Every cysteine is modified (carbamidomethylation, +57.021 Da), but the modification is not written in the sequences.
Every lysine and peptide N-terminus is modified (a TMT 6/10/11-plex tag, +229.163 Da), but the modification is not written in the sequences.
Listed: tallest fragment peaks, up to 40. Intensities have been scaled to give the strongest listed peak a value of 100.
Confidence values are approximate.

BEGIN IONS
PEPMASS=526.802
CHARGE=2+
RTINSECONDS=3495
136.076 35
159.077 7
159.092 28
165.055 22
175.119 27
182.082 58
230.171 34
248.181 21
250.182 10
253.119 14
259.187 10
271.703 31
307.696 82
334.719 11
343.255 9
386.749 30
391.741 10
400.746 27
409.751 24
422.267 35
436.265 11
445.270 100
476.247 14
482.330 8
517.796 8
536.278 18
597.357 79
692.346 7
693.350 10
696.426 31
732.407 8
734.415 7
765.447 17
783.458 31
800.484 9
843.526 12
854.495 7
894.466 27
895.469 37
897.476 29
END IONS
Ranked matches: {"LRDVSAY": "fairly confident, 90%"}
Theoretical neutral mass: 1051.5865 Da | Share of listed intensity explained: 37% | Protein match: Plectin (Plec, Q9QXS1) | Residues: 4569-4575 | Neutral mass: 1051.589 Da | Cleavage: one end was not made by the enzyme | Residues whose order the peaks leave open: R2-S5
Matched peaks: 182.082 y(1)+; 253.119 y(2)+; 343.255 b(1)+; 800.484 b(5)+; 400.746 b(5)++; 436.265 b(6)++; 482.330 b(2)-NH3+; 597.357 b(3)-NH3+; 696.426 b(4)-NH3+; 783.458 b(5)-NH3+; 391.741 b(5)-H2O++; 854.495 b(6)-NH3+; 517.796 parent-H2O++; 136.076 imm Y; 230.171 cleaved tag

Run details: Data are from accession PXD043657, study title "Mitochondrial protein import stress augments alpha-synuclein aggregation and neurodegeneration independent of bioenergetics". Organism: Mus musculus. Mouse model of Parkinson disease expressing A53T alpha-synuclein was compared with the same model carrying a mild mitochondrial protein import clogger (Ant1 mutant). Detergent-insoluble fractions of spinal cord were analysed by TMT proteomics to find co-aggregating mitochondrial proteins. Sample conditions: material: spinal cord, Triton X-100 insoluble fraction; extract: 0.5% Triton X-100 insoluble fraction. Protein digestion was performed with trypsin. Instrument = Orbitrap Fusion Lumos.